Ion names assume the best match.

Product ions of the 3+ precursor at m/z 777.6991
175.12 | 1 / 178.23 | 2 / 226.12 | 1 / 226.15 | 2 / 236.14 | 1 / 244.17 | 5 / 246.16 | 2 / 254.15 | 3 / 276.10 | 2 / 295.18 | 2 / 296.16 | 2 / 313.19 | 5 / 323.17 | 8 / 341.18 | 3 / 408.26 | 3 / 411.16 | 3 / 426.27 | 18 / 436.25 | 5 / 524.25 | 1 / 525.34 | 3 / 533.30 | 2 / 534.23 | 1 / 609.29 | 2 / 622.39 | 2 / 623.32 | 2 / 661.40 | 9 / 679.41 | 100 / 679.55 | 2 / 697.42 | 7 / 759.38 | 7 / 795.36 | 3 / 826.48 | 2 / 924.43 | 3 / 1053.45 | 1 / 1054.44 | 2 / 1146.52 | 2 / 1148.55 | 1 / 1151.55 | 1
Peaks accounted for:
175.12,y1
226.12,b2
323.17,y5²⁺
924.43,y18²⁺
ID: QPEEPC[Carbamidomethyl]APSAPGGPDVPERGQR (possible)
Observed mass: 2330.075 Da

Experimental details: Sample organism: Mus musculus. The sample: strain: C57; material: sensorimotor cortex homogenate; treatment: alpha-synuclein preformed fibrils; time: 3 months post-injection; extract: phosphopeptide enrichment (PolyMAC). Proteolysis was carried out with trypsin. MS2 spectra: HCD, acquired on Orbitrap Fusion Lumos.